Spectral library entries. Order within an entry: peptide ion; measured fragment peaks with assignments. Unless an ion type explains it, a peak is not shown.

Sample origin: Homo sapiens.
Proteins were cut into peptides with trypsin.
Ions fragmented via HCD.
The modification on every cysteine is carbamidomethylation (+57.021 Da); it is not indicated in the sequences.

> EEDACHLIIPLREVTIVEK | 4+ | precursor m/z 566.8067
102.056 20 a1
110.072 10 imm(H)
129.103 29 y1-18
130.087 27 y1-17
133.043 11 imm(C(cam))
147.113 48 y1
197.130 8 internal TI-18
201.124 17 internal VT
215.140 10 internal TI
229.119 9 internal EV
231.098 13 a2
241.082 39 b2-18
258.145 14 y2-18
276.156 22 y2
298.097 8 internal CH
356.109 20 b3-18
375.225 10 y3
554.011 31 y14^3
592.359 100 y10^2
607.356 19 y15^3
607.689 25 y15^3+i
631.034 16 y16^3
648.901 22 y11^2
669.376 51 y17^3
705.444 18 y12^2
705.944 20 y12^2+i
724.235 10 b6-18
761.991 16 y13^2
830.512 12 y14^2
837.319 23 b7-18
950.409 13 b8-18
How sure: 99%

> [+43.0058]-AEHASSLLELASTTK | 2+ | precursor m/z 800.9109
115.050 6 b1
129.102 100 y1-18
130.086 8 y1-17
147.112 31 y1
248.161 8 y2
320.133 8 internal EHA-18
338.146 32 internal EHA
349.208 14 y3
353.154 9 a3
381.151 57 b3
436.239 16 y4
452.189 33 b4
507.275 26 y5
679.369 26 y13^2
721.334 10 b7-18
862.483 14 y8
981.473 26 b9
1062.598 11 y10
1149.637 34 y11
1220.672 15 y12
How sure: 99%

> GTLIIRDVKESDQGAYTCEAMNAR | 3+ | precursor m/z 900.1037
187.142 7 internal TL-28
197.127 12 internal TL-18
203.066 8 internal SD
215.138 8 internal TL
244.091 12 internal DQ
254.148 60 b3-18
272.159 19 b3
331.123 10 internal SDQ
360.198 9 y3
491.238 16 y4
562.273 18 y5
563.330 11 b10^2
598.346 11 b11-17^2
606.849 12 b11^2
691.312 37 y6
769.455 15 b7
834.306 11 y7-17
851.343 47 y7
868.516 17 b8
894.426 18 precursor-17^3
894.761 52 precursor-17^3+i
952.392 100 y8
1115.445 90 y9
1243.517 69 y11
1309.699 47 b12-18
How sure: 99%